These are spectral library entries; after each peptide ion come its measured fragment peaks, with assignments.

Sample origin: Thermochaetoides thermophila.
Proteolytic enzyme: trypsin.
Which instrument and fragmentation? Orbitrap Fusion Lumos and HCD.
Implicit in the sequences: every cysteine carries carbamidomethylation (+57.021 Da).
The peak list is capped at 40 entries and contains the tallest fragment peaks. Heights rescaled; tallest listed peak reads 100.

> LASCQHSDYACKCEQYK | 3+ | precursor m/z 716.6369
185.1280=45% [b2+]; 338.9741=16%; 509.0498=18%; 536.1794=21%;
611.4015=22%; 625.2672=29% [y9++]; 637.7927=22%; 655.2638=25% [y15+++];
678.9413=27% [y16+++]; 698.3134=19%; 727.3090=42% [y5+]; 756.2776=16%;
794.8291=35% [y12++]; 815.3257=21%; 855.4040=23% [y6+]; 868.5047=20%;
982.3912=100% [y15++]; 1015.4335=30% [y7+]; 1017.9077=34% [y16++]; 1086.4735=23% [y8+];
1157.5016=22%; 1451.5974=25% [y11+]; 1546.9656=20%
Assignment confidence: confident, 99%

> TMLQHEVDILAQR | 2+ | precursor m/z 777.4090
201.0870=20%; 205.1005=28% [a2+]; 233.0954=47% [b2+]; 242.1499=12% [LQ internal];
249.0981=9% [HE-H2O internal]; 267.1088=10% [HE internal]; 270.1084=25%; 341.1818=11%;
346.1795=14% [b3+]; 369.1774=9%; 374.2151=14% [y3+]; 399.2103=12%;
487.2990=14% [y4+]; 512.2943=11%; 540.7935=45% [y9++]; 583.3023=10% [a5+];
595.8054=47%; 600.3829=42% [y5+]; 611.2968=12% [b5+]; 643.8466=9%;
661.3647=19% [y11++]; 675.3574=20%; 677.3323=8%; 715.4097=32% [y6+];
740.3399=13% [b6+]; 759.3709=13%; 760.3553=20%; 768.8965=12% [precursor-NH3++];
814.4777=55% [y7+]; 822.4255=40%; 921.4932=23%; 925.5081=7% [y8-H2O+];
943.5201=82% [y8+]; 954.4341=13% [b8+]; 1036.5206=10%; 1080.5786=100% [y9+];
1093.5421=29%; 1190.5957=92%; 1208.6368=25% [y10+]; 1321.7207=14% [y11+]
Assignment confidence: confident, 99%

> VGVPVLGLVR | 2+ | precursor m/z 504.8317
197.1283=17% [VP internal]; 211.1439=6%; 256.1654=7% [b3+]; 274.1869=1% [y2+];
299.0617=2%; 301.0593=2%; 310.2124=3% [PVL internal]; 353.2183=1% [b4+];
367.2342=1% [PVLG internal]; 377.2528=60% [y7++]; 417.0343=1%; 418.9958=1%;
426.7862=2% [y8++]; 444.2925=16% [y4+]; 466.3023=1%; 480.3181=1% [PVLGL internal];
557.3763=46% [y5+]; 656.4445=15% [y6+]; 736.4707=2% [y7-NH3+]; 753.4966=100% [y7+];
852.5639=1% [y8+]; 909.5856=8% [y9+]
Assignment confidence: confident, 99%